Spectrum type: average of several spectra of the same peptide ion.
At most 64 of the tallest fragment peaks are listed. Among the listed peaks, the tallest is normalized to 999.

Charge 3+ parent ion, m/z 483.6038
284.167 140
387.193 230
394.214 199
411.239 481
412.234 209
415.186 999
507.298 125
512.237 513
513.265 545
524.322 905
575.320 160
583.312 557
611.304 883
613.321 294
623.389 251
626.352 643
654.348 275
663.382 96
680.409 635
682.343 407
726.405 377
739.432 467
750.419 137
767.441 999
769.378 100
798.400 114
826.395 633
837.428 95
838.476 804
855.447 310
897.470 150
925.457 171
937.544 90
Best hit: REEPVASGVLHVR (confidence 0.99)
Share of listed intensity explained: 75%
Fragment assignments: a3 at 387.19 | y3-NH3 at 394.21 | y3 at 411.24 | b3 at 415.19 | y4-NH3 at 507.30 | b4 at 512.24 | y4 at 524.32 | a5 at 583.31 | b5 at 611.30 | y5 at 623.39 | a6 at 654.35 | y6-NH3 at 663.38 | y6 at 680.41 | b6 at 682.34 | y7-NH3 at 750.42 | y7 at 767.44 | b7 at 769.38 | a8 at 798.40 | b8 at 826.40 | y8 at 838.48 | a9 at 897.47 | b9 at 925.46 | y9 at 937.54

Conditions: Organism of origin: Zea mays. The data were collected using CID fragmentation.